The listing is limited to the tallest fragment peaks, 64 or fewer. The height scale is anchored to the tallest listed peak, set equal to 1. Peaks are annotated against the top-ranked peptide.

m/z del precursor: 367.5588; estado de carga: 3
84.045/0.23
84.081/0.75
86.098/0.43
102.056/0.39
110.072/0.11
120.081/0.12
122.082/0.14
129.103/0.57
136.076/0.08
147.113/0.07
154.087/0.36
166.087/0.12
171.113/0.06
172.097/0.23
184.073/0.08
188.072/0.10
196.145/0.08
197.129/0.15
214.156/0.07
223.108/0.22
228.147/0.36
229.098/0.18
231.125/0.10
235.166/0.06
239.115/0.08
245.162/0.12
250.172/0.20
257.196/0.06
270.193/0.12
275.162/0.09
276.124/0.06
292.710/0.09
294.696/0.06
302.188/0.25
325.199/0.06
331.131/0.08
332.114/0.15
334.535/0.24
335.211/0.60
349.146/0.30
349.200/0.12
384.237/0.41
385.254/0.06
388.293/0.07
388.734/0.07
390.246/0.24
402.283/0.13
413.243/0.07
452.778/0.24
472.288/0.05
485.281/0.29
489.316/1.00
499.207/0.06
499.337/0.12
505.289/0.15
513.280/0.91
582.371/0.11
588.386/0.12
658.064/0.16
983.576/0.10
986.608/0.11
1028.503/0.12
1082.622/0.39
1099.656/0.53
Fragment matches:
489.32,y4
513.28,b4
84.08,K-NH3 immonium
86.10,L/I immonium
384.24,b3
102.06,E immonium
485.28,a4
84.05,E-H2O immonium
402.28,y3
270.19,b2
588.39,y5
245.16,y4++
983.58,b8
294.70,y5++
385.25,y3-NH3
472.29,y4-NH3
Hits:
#1 RLNEVSKRV (99%)
PTMs: none
Formula: C46H85N17O14
Theoretical neutral mass: 1099.6462 Da
Explained intensity: 39%
Bonds covered: 6 of 8
Precursor neutral mass: 1099.655 Da
Residues whose order the peaks leave open: R1-L2, K7-R8

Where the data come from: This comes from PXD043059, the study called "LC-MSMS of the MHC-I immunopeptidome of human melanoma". The sample originates from Homo sapiens. Experimental condition: extract: MHC class I immunoprecipitated peptides. No protease step here; the peptides were measured undigested. Analysis was carried out on orbitrap.